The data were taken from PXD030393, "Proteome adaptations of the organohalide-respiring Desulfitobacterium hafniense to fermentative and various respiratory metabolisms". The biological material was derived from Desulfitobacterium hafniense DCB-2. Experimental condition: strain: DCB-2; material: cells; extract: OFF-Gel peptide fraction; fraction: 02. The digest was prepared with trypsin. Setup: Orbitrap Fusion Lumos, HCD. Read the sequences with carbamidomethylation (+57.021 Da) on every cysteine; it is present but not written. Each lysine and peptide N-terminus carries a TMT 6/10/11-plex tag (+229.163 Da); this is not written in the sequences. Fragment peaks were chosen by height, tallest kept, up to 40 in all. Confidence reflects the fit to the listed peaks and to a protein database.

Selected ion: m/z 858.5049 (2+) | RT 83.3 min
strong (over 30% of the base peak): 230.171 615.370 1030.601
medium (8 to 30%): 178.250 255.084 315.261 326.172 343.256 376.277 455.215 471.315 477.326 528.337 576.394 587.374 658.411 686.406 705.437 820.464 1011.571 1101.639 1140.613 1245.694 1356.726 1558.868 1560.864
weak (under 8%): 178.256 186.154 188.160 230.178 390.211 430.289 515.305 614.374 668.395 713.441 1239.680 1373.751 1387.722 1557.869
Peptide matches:
- IQGSAPLDEVTK: 0.99
PTMs: only the fixed ones
Molecular formula: C70[13C]8H132N16[15N]2O24
Calculated mass: 1714.9871 Da
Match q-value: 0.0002
Organism: Desulfitobacterium hafniense
Order not shown by the fragments: P6-L7
Assigned peaks: 230.17: cleaved tag; 315.26: a1; 326.17: PLD internal; 343.26: b1; 376.28: y1; 455.22: PLDE internal; 471.32: b2; 477.33: y2; 528.34: b3; 576.39: y3; 587.37: a4; 615.37: b4; 658.41: a5; 668.40: b5-18; 686.41: b5; 705.44: y4; 820.46: y5; 1011.57: b8; 1030.60: y7; 1101.64: y8; 1140.61: b9; 1239.68: b10; 1245.69: y10; 1356.73: y11-17; 1373.75: y11
Probably co-isolated: VGEVVIGATAAEGGTR/2 at m/z 858.48, with 390.21: y4; 515.31: b3; 614.37: b4; 713.44: b5; 1387.72: y15